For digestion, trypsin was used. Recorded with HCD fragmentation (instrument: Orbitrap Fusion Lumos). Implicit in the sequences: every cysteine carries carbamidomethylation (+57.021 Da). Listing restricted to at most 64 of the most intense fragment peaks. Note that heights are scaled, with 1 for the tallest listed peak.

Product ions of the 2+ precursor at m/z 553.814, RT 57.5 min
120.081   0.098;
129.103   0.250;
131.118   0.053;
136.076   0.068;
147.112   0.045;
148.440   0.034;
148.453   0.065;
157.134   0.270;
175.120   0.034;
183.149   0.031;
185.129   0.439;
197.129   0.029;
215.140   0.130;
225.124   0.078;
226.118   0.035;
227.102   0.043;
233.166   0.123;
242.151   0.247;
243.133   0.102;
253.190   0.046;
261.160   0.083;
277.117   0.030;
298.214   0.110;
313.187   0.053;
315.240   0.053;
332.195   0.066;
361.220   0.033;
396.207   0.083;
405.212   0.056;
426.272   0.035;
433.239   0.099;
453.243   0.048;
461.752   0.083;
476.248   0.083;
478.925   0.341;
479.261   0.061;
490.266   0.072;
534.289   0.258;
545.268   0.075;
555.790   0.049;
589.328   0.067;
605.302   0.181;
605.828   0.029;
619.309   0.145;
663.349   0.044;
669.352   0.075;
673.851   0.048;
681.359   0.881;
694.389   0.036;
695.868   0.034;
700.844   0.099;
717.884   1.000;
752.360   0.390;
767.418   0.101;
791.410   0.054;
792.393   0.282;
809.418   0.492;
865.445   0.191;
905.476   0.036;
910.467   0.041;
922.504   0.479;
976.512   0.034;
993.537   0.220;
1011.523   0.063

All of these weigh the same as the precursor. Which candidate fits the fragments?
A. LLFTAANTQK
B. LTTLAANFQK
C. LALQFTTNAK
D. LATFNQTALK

LALQFTTNAK, choice C. Matches (b and y ions) = 3 for A, 3 for B, 13 for C and 6 for D.

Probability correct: 99%
Fragment assignments:
* 120.081 = imm F
* 129.103 = y1-H2O
* 147.112 = y1
* 157.134 = a2
* 185.129 = b2
* 242.151 = internal LQ
* 298.214 = b3
* 313.187 = internal ALQ
* 332.195 = y3
* 396.207 = y7-H2O++
* 405.212 = y7++
* 426.272 = b4
* 433.239 = y4
* 453.243 = y8-NH3++
* 461.752 = y8++
* 490.266 = internal LQFT
* 534.289 = y5
* 663.349 = y6-H2O
* 681.359 = y6
* 791.410 = y7-H2O
* 792.393 = y7-NH3
* 809.418 = y7
* 905.476 = y8-NH3
* 922.504 = y8
* 976.512 = y9-NH3
* 993.537 = y9